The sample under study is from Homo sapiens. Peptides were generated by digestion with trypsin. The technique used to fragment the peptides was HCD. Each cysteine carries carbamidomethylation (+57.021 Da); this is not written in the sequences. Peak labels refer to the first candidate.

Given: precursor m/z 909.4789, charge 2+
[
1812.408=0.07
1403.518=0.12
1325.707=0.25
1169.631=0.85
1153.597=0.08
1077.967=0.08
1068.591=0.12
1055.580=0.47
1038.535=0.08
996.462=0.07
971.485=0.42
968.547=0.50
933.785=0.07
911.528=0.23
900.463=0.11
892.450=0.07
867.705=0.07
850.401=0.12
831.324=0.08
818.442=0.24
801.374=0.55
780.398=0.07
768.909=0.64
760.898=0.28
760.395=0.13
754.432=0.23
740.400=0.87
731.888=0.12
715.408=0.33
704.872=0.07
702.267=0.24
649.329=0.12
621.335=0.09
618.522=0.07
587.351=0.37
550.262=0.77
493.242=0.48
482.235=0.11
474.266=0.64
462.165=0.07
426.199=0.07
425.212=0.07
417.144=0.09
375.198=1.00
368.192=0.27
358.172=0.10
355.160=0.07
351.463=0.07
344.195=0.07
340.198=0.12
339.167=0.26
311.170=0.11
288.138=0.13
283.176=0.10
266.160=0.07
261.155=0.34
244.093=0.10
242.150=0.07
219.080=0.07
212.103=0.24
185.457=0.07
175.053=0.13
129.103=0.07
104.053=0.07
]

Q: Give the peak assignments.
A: {"261.155": "y2 +NK", "375.198": "y3 +N", "474.266": "y4 +V", "587.351": "y5 +I", "715.408": "y6 +Q", "911.528": "y8 +PV", "968.547": "y9 +G", "1055.580": "y10 +S", "1169.631": "y11 +N", "1325.707": "y13 +GV", "740.400": "y15^2 +PG", "768.909": "y16^2 +G", "818.442": "y17^2 +V", "339.167": "b4", "493.242": "b6 +PG", "550.262": "b7 +G", "649.329": "b8 +V", "850.401": "b10 +NS", "129.103": "y1-H2O", "358.172": "y3-NH3", "731.888": "y15-NH3^2", "760.395": "y16-NH3^2", "311.170": "a4", "621.335": "a8", "900.463": "prec-H2O^2", "212.103": "GPG internal", "242.150": "QI internal", "425.212": "PGGVN internal"}

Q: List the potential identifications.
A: [Gln->pyro-Glu]-QAVGPGGVNSGPVQIVNNK, probability 99%

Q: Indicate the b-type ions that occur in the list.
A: b4, b6, b7, b8 and b10.

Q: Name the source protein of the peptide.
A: Prostate tumor-overexpressed gene 1 protein (PTOV1, Q86YD1), residues 238 to 256.

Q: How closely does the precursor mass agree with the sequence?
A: The mass error is 0.0 ppm, as the calculated m/z is 909.4789.